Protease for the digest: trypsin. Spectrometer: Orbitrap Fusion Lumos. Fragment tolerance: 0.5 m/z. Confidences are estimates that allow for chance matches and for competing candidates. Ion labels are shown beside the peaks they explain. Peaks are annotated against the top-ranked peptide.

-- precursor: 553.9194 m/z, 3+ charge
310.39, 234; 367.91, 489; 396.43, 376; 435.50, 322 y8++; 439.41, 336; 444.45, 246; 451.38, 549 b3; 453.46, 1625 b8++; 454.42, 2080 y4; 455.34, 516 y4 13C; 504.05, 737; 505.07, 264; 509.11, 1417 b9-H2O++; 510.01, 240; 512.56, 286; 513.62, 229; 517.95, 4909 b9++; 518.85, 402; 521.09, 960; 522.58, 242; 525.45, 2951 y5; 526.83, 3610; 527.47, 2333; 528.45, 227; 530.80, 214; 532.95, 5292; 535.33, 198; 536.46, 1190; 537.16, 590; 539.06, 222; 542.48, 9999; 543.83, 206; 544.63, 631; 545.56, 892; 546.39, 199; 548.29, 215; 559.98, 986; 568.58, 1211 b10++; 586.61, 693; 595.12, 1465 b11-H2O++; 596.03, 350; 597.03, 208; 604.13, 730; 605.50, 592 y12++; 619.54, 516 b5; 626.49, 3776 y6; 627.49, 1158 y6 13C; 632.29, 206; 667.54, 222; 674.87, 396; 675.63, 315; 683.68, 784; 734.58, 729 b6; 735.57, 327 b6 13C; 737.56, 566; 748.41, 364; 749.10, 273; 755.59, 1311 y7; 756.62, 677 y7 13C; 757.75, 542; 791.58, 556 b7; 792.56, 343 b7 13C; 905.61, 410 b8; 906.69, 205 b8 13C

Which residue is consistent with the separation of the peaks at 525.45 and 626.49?
Observed difference: 101.04. Matching residue: threonine (T). Residue mass: 101.05.

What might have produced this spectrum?
M(ox)FRPADGNETAGSYK
Confidence: 0.99

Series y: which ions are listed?
y4, y5, y6, y7, y8 and y12.

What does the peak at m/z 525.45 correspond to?
Peak m/z 525.45 -> y5: the last 5 residues (AGSYK), charge 1+.

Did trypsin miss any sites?
Zero.